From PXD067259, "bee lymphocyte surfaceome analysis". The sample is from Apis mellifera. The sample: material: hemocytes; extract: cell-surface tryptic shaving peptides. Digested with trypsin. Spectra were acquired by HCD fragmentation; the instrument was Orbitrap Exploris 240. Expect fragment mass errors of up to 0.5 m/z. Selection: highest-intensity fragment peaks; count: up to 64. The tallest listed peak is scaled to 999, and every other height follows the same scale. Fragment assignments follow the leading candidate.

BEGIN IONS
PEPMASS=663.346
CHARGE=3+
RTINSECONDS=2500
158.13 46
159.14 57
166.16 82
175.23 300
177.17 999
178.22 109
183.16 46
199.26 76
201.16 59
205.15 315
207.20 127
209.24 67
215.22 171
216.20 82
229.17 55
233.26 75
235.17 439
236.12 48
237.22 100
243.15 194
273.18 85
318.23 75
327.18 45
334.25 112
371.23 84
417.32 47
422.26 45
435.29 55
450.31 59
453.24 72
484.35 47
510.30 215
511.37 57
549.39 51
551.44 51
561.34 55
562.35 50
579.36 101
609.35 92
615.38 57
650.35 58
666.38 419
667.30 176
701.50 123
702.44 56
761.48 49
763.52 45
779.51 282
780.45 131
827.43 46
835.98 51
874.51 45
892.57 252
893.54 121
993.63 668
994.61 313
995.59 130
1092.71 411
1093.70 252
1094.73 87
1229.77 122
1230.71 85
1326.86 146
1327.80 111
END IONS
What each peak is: 175.23 -> y1 +R | 453.24 -> y3 +YD | 510.30 -> y4 +G | 609.35 -> y5 +V | 666.38 -> y6 +G | 779.51 -> y7 +L | 892.57 -> y8 +I | 993.63 -> y9 +T | 1092.71 -> y10 +V | 1229.77 -> y11 +H | 615.38 -> y11^2 | 1326.86 -> y12 +P | 835.98 -> y15^2 +ETN | 205.15 -> b2 +GF | 318.23 -> b3 +I | 158.13 -> y1-NH3 | 273.18 -> y2-NH3 | 435.29 -> y3-H2O | 761.48 -> y7-H2O | 874.51 -> y8-H2O | 177.17 -> a2 | 511.37 -> y4 iso1 | 667.30 -> y6 iso1 | 780.45 -> y7 iso1 | 893.54 -> y8 iso1 | 994.61 -> y9 iso1 | 1093.70 -> y10 iso1 | 1230.71 -> y11 iso1 | 1327.80 -> y12 iso1
Best candidate: GFIETNPHVTILGVGYDR (very high, 99%)
Explained intensity: 66% | Order not shown by the fragments: G1-F2, E4-N6, Y16-D17